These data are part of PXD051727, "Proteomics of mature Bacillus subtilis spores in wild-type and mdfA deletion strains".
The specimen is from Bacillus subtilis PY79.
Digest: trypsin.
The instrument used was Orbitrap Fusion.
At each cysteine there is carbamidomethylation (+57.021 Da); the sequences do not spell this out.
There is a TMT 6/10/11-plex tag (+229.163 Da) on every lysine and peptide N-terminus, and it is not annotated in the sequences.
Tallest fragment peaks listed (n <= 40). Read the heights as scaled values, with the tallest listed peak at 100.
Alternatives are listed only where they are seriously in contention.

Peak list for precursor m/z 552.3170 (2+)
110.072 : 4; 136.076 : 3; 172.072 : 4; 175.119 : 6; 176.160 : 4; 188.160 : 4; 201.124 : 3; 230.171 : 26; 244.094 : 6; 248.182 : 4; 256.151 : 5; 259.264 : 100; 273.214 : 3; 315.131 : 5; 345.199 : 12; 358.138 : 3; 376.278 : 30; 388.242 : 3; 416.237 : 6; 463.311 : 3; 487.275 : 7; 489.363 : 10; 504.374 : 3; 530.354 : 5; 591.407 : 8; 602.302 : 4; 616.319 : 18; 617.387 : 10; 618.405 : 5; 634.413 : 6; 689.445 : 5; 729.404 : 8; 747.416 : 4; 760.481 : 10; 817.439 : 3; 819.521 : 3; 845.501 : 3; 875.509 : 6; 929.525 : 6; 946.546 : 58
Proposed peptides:
* DQEITIR (confidence 0.90)
PTMs: only the fixed ones
Elemental formula: C44[13C]4H83N12[15N]O16
Mass error: +0.8 ppm
Explained intensity: 13%
Taxon: Bacillus subtilis
Measured neutral mass: 1102.619 Da
Explained peaks:
- y1, 175.119
- whole tag, 230.171
- b1, 345.199
- b3, 602.302
- b6, 929.525